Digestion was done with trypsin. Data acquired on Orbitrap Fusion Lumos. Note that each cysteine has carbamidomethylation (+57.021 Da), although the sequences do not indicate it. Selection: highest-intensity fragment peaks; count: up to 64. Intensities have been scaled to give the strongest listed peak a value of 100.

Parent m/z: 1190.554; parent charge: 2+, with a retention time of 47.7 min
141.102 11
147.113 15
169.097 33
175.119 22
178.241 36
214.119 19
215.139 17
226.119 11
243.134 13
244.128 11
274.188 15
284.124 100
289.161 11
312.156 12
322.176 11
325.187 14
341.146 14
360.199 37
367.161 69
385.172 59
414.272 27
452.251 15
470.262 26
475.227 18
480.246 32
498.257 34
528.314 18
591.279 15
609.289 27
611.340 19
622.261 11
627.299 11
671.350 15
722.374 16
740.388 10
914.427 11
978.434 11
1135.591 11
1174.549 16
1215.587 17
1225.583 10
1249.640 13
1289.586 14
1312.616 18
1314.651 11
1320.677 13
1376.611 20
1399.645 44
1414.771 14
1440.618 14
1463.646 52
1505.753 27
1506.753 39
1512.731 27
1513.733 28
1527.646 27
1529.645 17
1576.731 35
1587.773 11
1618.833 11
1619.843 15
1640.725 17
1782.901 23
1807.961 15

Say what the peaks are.
- internal-PAD, 284.124
- internal-PADT, 385.172
- y13-CH4SO, 1463.646
- y3, 360.199
- y14-CH4SO, 1576.731
- internal-PADTI, 498.257
- b6-H2O, 609.289
- y13, 1527.646
- internal-INEL, 470.262
- y1, 175.119
- y12-CH4SO, 1376.611
- internal-PADTII, 611.340
- y4, 475.227
- a2, 215.139
- y14, 1640.725
- b7-H2O, 722.374
- y10-CH4SO, 1174.549
- y6-CH4SO, 671.350
- y12, 1440.618
- b12, 1289.586
- b2, 243.134
- y8-CH4SO, 914.427
- y8, 978.434
- b6, 627.299
- y2, 289.161
- y5, 622.261
- b3-H2O, 322.176
- b7, 740.388

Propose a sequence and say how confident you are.
ELPADTIISSDM[+15.9949]INELM[+15.9949]DANR, probability 99%

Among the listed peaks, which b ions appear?
b2, b6, b7 and b12.

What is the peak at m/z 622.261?
m/z 622.261 is y5: the last 5 residues (MDANR), charge 1+.

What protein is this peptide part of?
Cell division protein FtsA (ftsA, A0A2M8TW97), residues 94 to 114.